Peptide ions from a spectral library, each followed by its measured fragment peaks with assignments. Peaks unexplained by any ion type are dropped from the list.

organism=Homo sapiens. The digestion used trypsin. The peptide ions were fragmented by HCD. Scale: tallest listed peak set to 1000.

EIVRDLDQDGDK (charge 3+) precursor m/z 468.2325
101.071 = 56 "Imm-Q" / 102.055 = 58 "a1" / 129.102 = 209 "y1-H2O" / 130.086 = 137 "y1-NH3" / 147.113 = 251 "y1" / 215.139 = 248 "a2"
225.123 = 71 "b2-H2O" / 240.650 = 66 "b4-H2O^2" / 244.092 = 71 "DQ internal" / 262.139 = 91 "y2" / 272.135 = 105 "RD internal" / 298.165 = 82 "b5-H2O^2"
319.161 = 415 "y3" / 324.192 = 86 "b3-H2O" / 371.203 = 64 "VRD internal" / 434.188 = 291 "y4" / 480.293 = 154 "b4-H2O" / 500.247 = 244 "RDLD internal"
522.737 = 85 "y9-NH3^2" / 531.246 = 334 "y9^2" / 544.237 = 84 "y5-H2O" / 545.220 = 334 "y5-NH3" / 562.246 = 176 "y5" / 580.781 = 436 "y10^2"
595.319 = 1000 "b5-H2O" / 677.273 = 353 "y6" / 708.404 = 166 "b6-H2O" / 823.431 = 180 "b7-H2O"
Confidence: 0.99

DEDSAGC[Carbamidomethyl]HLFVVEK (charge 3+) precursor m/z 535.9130
102.055 = 191 "Imm-E" / 110.072 = 148 "Imm-H" / 120.081 = 954 "Imm-F" / 129.102 = 439 "y1-H2O" / 130.086 = 257 "y1-NH3" / 147.113 = 401 "y1"
217.082 = 1000 "a2" / 245.077 = 474 "b2" / 258.145 = 240 "y2-H2O" / 276.155 = 221 "y2" / 375.224 = 154 "y3" / 436.259 = 88 "y7^2"
474.293 = 82 "y4" / 544.781 = 296 "y9^2" / 580.301 = 244 "y10^2" / 621.364 = 120 "y5" / 623.816 = 314 "y11^2" / 681.330 = 441 "y12^2"
734.444 = 111 "y6" / 871.501 = 113 "y7"
Confidence: 0.99

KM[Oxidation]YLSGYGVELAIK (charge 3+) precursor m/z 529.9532
129.102 = 272 "y1-H2O" / 130.086 = 64 "y1-NH3" / 136.076 = 1000 "Imm-Y" / 147.113 = 124 "y1" / 157.097 = 73 "GV internal" / 173.129 = 43 "LS-CO internal"
201.124 = 47 "LS internal" / 229.119 = 47 "VE internal" / 260.197 = 126 "y2" / 286.139 = 68 "GVE internal" / 314.171 = 99 "ELA internal" / 331.234 = 139 "y3"
399.223 = 44 "GVEL internal" / 439.201 = 63 "b3" / 444.317 = 175 "y4" / 552.289 = 67 "b4" / 555.350 = 99 "y5-H2O" / 573.362 = 497 "y5"
632.340 = 129 "b6-CH4SO" / 639.320 = 49 "b5" / 672.431 = 164 "y6" / 678.331 = 63 "b6-H2O" / 696.339 = 408 "b6" / 729.451 = 769 "y7"
795.401 = 45 "b7-CH4SO" / 852.425 = 45 "b8-CH4SO" / 859.398 = 47 "b7" / 892.513 = 45 "y8" / 916.424 = 117 "b8" / 949.533 = 43 "y9"
Confidence: 0.99

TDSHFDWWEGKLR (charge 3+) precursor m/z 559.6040
110.072 = 157 "Imm-H" / 120.082 = 229 "Imm-F" / 159.093 = 1000 "Imm-W" / 175.120 = 285 "y1" / 189.088 = 98 "a2" / 217.083 = 145 "b2"
225.100 = 168 "SH internal" / 237.165 = 157 "y4^2" / 288.205 = 151 "y2" / 473.322 = 907 "y4" / 487.579 = 221 "y11^3" / 487.767 = 103 "y7^2"
584.356 = 113 "y5-H2O" / 602.366 = 765 "y5" / 618.817 = 107 "y9^2" / 687.346 = 99 "y10^2" / 703.272 = 266 "b6" / 788.447 = 194 "y6"
889.357 = 217 "b7" / 1075.425 = 117 "b8"
Confidence: 0.99

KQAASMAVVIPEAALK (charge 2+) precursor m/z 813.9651
101.072 = 181 "Imm-Q" / 102.055 = 164 "Imm-E" / 129.103 = 1000 "y1-H2O" / 147.113 = 405 "y1" / 239.151 = 173 "b2-H2O" / 240.134 = 195 "b2-NH3"
260.197 = 148 "y2" / 298.140 = 187 "PEA internal" / 331.234 = 155 "y3" / 369.177 = 191 "PEAA internal" / 402.271 = 170 "y4" / 628.367 = 889 "y6"
741.450 = 232 "y7" / 787.412 = 153 "b8" / 840.521 = 224 "y8" / 886.480 = 203 "b9" / 939.590 = 264 "y9" / 999.568 = 431 "b10"
1010.622 = 357 "y10" / 1228.691 = 186 "y12" / 1370.769 = 217 "y14"
Confidence: 0.99

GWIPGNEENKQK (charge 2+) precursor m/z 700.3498
129.102 = 364 "y1-H2O" / 130.086 = 46 "y1-NH3" / 147.113 = 90 "y1" / 155.081 = 48 "PG internal" / 216.114 = 150 "a2" / 244.108 = 976 "b2"
357.192 = 53 "b3" / 513.253 = 41 "y9-H2O^2" / 513.749 = 70 "y9-NH3^2" / 517.307 = 43 "y4" / 522.259 = 774 "y9^2" / 578.800 = 105 "y10^2"
646.345 = 46 "y5" / 946.457 = 125 "y8" / 1026.484 = 95 "y9-NH3" / 1043.510 = 1000 "y9"
Confidence: 0.99